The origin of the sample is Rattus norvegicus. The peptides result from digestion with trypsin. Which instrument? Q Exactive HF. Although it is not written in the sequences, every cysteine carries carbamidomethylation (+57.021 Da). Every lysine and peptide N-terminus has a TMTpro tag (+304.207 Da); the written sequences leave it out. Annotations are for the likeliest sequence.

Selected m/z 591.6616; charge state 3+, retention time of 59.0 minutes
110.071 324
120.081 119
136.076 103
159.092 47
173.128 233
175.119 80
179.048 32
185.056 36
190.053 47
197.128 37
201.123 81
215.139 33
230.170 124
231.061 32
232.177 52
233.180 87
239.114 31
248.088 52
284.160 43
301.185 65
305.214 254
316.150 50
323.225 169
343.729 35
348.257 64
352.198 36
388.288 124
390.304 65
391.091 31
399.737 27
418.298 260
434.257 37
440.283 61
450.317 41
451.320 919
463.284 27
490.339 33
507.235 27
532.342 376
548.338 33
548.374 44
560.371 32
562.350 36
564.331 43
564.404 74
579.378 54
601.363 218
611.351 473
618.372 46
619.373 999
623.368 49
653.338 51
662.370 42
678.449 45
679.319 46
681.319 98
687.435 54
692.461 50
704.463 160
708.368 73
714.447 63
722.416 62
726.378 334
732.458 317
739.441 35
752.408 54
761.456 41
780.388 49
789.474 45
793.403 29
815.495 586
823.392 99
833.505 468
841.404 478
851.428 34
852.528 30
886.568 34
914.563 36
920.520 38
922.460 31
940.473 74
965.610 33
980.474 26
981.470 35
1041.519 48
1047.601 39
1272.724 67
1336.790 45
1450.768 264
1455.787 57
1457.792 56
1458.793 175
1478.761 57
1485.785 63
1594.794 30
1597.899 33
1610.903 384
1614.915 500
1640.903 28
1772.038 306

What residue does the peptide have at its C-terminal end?
Lysine, symbol K.

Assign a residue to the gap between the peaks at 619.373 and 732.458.
Observed 113.085, residue mass 113.084, matched to leucine or isoleucine (L/I).

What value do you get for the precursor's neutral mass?
Mass (neutral) 1771.963 Da, computed as (m/z − 1.00728) × 3.

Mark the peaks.
619.37: b3, 451.32: y1, 815.50: b5-H2O, 841.40: y4, 611.35: y2, 833.51: b5, 532.34: b2, 726.38: y3, 732.46: b4, 418.30: b1, 305.21: intact tag, 173.13: int(SI-CO), 601.36: b3-H2O, 704.46: a4, 823.39: y4-H2O, 201.12: int(SI), 940.47: y5, 708.37: y3-H2O, 390.30: a1, 714.45: b4-H2O, 316.15: int(TVD), 1041.52: y6, 1047.60: b7, 197.13: int(IT-H2O), 914.56: b6-H2O, 215.14: int(IT), 231.06: int(DN(+0.98)), 391.09: int(DN(+0.98)C), 922.46: y5-H2O

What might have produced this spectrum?
INSITVDN(+0.98)CK
Estimated confidence: 99%